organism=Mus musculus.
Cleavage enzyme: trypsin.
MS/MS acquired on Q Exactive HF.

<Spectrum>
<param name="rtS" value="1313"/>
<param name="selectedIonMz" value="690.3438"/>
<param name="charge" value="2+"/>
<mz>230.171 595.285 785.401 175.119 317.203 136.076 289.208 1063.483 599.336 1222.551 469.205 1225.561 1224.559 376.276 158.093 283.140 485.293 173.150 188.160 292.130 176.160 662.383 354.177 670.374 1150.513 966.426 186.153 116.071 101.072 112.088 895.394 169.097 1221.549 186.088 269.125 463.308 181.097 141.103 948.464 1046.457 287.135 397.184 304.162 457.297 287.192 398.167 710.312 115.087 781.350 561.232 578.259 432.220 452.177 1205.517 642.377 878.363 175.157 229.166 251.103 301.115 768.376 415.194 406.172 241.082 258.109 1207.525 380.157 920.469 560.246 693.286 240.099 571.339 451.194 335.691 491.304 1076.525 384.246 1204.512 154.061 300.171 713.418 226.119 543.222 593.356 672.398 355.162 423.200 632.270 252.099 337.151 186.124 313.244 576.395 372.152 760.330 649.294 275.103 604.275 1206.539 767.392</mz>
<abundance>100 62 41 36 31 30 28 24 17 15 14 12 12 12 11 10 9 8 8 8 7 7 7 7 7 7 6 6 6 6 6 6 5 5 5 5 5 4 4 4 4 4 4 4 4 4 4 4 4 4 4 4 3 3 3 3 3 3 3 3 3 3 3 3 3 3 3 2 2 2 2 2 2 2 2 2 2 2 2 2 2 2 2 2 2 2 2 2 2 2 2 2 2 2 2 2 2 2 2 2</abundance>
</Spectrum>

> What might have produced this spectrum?
* [+229.1629]-SPANADYQER (99%)

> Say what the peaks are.
immonium Q 101.072, immonium R-NH3 112.088, immonium Y 136.076, int. PA-CO 141.103, y1-NH3 158.093, int. PA 169.097, y1 175.119, int. AN 186.088, tag ion 230.171, int. QE-H2O 240.099, int. QE 258.109, int. PAN 283.140, y2-NH3 287.135, a1 289.208, int. YQ 292.130, int. NAD 301.115, y2 304.162, b1 317.203, int. PANA 354.177, int. ANAD 372.152, y3-NH3 415.194, y3 432.220, a3 457.297, int. PANAD 469.205, b3 485.293, a4 571.339, y4-NH3 578.259, y4 595.285, b4 599.336, int. PANADY 632.270, a5 642.377, b5 670.374, y5-NH3 693.286, y5 710.312, b6-H2O 767.392, b6-NH3 768.376, y6 781.350, b6 785.401, y7-NH3 878.363, y7 895.394, a7 920.469, b7 948.464, y8 966.426, y9-NH3 1046.457, y9 1063.483, b8 1076.525

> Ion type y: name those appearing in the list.
y1, y2, y3, y4, y5, y6, y7, y8 and y9.

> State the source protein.
Isoform 2 of LIM domain-binding protein 3 (Ldb3, Q9JKS4-2), residues 112 to 121 (shared; other genes: 1).

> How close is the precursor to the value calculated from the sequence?
Against the calculated m/z of 690.3413, the error is +3.7 ppm.

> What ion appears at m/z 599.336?
m/z 599.336 represents b4, namely the first 4 residues (SPAN), charge 1+.